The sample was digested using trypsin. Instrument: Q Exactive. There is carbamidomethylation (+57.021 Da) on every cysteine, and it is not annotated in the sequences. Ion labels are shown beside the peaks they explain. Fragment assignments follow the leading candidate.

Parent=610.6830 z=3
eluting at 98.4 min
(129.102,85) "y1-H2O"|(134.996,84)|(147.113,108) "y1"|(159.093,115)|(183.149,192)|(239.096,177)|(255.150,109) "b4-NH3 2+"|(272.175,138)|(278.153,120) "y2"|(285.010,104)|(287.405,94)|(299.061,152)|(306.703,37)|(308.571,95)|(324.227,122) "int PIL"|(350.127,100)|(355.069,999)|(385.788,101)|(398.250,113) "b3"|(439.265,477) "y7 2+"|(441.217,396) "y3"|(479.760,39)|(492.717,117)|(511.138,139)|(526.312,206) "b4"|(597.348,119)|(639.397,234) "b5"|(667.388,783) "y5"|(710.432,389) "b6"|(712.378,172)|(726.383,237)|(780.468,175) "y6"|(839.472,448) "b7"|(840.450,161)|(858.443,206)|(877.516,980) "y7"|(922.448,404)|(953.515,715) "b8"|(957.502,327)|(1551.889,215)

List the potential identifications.
IQRQIAENPILLYMK (0.99)

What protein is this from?
Glutaredoxin (ydhD, A0A0F6B125, Salmonella typhimurium), residues 8 to 22 (shared; other genes: 3).

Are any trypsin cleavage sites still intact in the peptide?
Number missed: 1, directly after R3.